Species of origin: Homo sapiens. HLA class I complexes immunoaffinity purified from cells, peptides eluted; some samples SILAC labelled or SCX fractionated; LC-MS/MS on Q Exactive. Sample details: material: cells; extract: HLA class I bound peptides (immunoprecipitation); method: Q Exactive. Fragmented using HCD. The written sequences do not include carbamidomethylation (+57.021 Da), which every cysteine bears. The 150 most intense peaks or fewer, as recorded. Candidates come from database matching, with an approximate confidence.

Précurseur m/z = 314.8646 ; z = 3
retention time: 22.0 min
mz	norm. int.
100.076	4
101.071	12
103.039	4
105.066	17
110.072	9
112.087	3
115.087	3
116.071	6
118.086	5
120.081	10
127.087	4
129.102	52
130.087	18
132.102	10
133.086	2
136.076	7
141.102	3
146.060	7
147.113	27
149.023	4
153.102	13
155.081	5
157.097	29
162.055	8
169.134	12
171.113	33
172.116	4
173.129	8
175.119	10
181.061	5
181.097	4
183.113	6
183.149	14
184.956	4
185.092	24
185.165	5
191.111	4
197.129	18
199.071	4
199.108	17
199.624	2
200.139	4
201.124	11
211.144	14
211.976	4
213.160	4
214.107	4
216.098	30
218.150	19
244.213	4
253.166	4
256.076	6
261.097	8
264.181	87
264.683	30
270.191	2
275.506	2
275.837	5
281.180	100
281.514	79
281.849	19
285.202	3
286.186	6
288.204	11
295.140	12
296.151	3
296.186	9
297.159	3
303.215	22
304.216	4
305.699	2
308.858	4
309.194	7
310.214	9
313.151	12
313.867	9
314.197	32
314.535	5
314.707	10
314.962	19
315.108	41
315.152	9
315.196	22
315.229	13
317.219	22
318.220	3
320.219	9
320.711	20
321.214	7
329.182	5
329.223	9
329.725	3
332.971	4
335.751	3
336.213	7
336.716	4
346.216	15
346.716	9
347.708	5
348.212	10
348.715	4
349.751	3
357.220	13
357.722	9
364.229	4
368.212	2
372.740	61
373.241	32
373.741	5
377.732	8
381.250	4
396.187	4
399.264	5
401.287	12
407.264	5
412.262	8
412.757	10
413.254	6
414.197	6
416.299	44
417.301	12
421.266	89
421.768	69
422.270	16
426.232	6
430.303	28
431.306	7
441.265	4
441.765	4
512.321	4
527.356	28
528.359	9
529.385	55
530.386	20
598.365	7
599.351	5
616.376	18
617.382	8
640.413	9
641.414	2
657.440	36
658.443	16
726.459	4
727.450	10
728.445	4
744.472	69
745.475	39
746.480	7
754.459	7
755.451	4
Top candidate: TPSQIIRK
Confidence: secure
Alternative assignments: -
Modifications: none; Formula: C41H75N13O12; Calculated mass: 941.5658 Da; Bond coverage: 7 of 7; Protein: OTU domain-containing protein 4 (OTUD4, Q01804); Residues: 414-421; Taxon: Homo sapiens; Precursor neutral mass: 941.572 Da
Fragment assignments: y1 147.11; y2 303.22; y3 416.30; y4 529.39; y5 657.44; y5²⁺ 329.22; y6 744.47; y6²⁺ 372.74; y7²⁺ 421.27; y7³⁺ 281.18; b2 199.11; b4 414.20; y1-H2O 129.10; y1-NH3 130.09; y2-H2O 285.20; y2-NH3 286.19; y3-NH3²⁺ 200.14; y5-NH3 640.41; y5-NH3²⁺ 320.71; y6-H2O 726.46; y6-NH3 727.45; y6-NH3²⁺ 364.23; y7-H2O²⁺ 412.26; y7-NH3²⁺ 412.76; b2-H2O 181.10; b4-H2O 396.19; a2 171.11; p-H2O³⁺ 308.86; internal PSQ-H2O 295.14; internal PSQ 313.15; internal SQI 329.18; internal PSQI 426.23; imm Q 101.07; imm R-NH3 112.09; a2 iso1 172.12; y7³⁺ iso1 281.51; y7³⁺ iso2 281.85; y2 iso1 304.22; y5-NH3²⁺ iso1 321.21; y5²⁺ iso1 329.73; y6²⁺ iso1 373.24; y6²⁺ iso2 373.74; y3 iso1 417.30; y7²⁺ iso1 421.77; y7²⁺ iso2 422.27; y4 iso1 530.39; y5-NH3 iso1 641.41; y5 iso1 658.44; y6 iso1 745.48; y6 iso2 746.48